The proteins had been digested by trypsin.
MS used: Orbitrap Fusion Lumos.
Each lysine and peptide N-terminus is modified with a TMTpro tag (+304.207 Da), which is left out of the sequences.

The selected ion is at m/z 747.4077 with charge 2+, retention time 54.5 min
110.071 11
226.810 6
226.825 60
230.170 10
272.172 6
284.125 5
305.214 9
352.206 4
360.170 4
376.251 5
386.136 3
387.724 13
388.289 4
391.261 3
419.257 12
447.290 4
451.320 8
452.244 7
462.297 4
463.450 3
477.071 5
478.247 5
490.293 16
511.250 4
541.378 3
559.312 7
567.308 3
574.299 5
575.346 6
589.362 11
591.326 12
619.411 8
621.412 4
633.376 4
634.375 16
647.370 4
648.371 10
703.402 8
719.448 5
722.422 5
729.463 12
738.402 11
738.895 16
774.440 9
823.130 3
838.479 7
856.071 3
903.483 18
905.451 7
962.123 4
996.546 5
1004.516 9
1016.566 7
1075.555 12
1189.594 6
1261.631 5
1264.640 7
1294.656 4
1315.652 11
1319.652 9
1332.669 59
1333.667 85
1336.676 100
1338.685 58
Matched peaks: intact tag at 305.214, y3-NH3 at 360.170, a1 at 391.261, b1 at 419.257, a2 at 462.297, y4 at 478.247, b2 at 490.293, y5-NH3 at 574.299, b3 at 589.362, y5 at 591.326, b4 at 703.402, precursor-H2O++ at 738.402, precursor-NH3++ at 738.895, b5 at 774.440, b6 at 903.483, y8 at 905.451, y9 at 1004.516, b7 at 1016.566, y10 at 1075.555
Peptide call: NAVNAELTMAR
Confidence in the match: 0.99
Calculated monoisotopic mass: 1492.7993 Da | Error: +1.1 ppm | Intensity explained: 23% | Cleavages seen: 7 of 10 | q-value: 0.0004 | Precursor neutral mass: 1492.801 Da | Stretches of unproven order: T8-R11